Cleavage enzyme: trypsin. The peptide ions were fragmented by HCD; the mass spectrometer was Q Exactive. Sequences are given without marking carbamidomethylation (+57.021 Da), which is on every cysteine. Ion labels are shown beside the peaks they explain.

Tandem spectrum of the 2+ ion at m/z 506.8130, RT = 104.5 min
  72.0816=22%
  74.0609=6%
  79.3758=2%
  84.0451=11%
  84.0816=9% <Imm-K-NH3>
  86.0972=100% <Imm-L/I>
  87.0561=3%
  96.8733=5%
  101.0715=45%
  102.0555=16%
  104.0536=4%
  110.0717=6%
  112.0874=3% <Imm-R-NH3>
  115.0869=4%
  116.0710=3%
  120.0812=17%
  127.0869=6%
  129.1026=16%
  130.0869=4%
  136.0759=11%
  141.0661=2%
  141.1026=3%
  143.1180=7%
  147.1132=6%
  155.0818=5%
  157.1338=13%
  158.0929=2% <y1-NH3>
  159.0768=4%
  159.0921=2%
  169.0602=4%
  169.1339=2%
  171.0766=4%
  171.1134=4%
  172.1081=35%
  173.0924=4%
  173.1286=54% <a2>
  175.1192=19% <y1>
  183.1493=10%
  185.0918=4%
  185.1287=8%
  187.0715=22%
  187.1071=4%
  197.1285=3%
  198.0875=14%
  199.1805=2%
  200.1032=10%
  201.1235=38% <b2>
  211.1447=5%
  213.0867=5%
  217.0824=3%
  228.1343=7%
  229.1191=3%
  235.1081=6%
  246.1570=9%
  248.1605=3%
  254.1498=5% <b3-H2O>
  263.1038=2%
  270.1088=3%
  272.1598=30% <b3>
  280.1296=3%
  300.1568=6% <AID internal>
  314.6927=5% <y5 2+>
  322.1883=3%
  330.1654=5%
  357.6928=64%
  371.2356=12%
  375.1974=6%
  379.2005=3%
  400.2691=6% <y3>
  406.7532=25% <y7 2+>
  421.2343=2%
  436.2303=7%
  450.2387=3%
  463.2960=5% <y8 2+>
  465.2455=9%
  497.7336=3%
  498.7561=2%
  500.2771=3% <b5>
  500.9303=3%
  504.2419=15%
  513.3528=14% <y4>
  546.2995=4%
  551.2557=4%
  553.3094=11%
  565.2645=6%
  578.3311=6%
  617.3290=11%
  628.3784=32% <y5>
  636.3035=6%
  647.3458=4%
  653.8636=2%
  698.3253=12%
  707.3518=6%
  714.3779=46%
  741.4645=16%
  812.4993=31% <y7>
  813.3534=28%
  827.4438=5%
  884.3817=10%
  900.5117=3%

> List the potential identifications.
{"SLAIDLKPR": "99%"}

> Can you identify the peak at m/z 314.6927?
m/z 314.6927 is labelled y5 2+, which refers to the last 5 residues (DLKPR), charge 2+.

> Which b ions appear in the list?
b2, b3 and b5.